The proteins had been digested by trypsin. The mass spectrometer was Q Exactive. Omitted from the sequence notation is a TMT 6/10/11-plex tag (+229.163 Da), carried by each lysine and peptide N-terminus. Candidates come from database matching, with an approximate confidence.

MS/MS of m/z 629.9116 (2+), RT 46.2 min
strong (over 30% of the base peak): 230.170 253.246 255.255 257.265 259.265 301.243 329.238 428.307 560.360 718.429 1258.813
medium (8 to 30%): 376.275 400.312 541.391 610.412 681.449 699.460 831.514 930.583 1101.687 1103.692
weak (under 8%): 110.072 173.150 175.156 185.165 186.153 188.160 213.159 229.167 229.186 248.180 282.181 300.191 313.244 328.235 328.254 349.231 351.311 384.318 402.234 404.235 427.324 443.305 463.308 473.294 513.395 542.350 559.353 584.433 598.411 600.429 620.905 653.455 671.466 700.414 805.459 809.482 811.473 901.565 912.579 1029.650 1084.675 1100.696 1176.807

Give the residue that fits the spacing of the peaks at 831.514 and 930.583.
Gap 99.069: valine (V), residue mass 99.068.

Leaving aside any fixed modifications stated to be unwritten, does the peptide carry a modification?
The answer is no.

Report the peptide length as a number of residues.
Length: 8 residues.

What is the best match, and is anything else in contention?
VVISAPSK (near certain)

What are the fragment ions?
376.275 y1 +K
463.308 y2 +S
560.360 y3 +P
718.429 y5 +SA
831.514 y6 +I
930.583 y7 +V
329.238 b1 +V
428.307 b2 +V
541.391 b3 +I
699.460 b5 +SA
542.350 y3-H2O
700.414 y5-H2O
912.579 y7-H2O
610.412 b4-H2O
681.449 b5-H2O
301.243 a1
400.312 a2
513.395 a3
671.466 a5
620.905 precursor-H2O²⁺
1258.813 precursor
185.165 int. VI-CO
213.159 int. VI
282.181 int. VIS-H2O
300.191 int. VIS
230.170 intact tag

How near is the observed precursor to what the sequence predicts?
The calculated m/z comes out at 629.9104, for an error of +1.9 ppm.

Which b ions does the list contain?
b1, b2, b3 and b5.

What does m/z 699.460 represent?
That peak, m/z 699.460, is b5: the first 5 residues (VVISA), charge 1+.

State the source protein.
glyceraldehyde-3-phosphate dehydrogenase (phosphorylating) (GapC1, A0A1S6R6N4), residues 21 to 28; the same sequence is also encoded elsewhere (other genes: 2).